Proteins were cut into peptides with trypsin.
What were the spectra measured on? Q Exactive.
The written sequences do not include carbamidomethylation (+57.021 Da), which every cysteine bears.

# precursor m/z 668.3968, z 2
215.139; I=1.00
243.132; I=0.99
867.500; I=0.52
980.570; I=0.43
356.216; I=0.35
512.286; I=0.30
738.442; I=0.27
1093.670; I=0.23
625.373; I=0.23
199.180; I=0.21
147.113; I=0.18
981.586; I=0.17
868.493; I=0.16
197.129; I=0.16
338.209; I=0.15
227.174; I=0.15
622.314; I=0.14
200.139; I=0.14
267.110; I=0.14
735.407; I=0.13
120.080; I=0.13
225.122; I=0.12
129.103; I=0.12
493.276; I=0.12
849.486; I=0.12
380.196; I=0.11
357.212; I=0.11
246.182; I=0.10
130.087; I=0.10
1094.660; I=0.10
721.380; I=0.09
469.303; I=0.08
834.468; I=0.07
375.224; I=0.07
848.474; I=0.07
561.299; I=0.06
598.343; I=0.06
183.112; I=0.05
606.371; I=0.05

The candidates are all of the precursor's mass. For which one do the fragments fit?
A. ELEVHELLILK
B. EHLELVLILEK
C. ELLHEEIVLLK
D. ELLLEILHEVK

Selected: D, ELLLEILHEVK. The b and y ion matches total 3 for A, 6 for B, 7 for C and 13 for D.

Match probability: 99%
Interpreted peaks: y1 (147.11) | y2 (246.18) | y3 (375.22) | y4 (512.29) | y5 (625.37) | y6 (738.44) | y7 (867.50) | y8 (980.57) | y9 (1093.67) | b2 (243.13) | b3 (356.22) | b4 (469.30) | b5 (598.34) | y1-H2O (129.10) | y1-NH3 (130.09) | y3-H2O (357.21) | y7-H2O (849.49) | b2-H2O (225.12) | b3-H2O (338.21) | a2 (215.14) | int. LL-CO (199.18) | int. LL (227.17) | int. HE (267.11) | int. LHE (380.20) | int. EILH (493.28)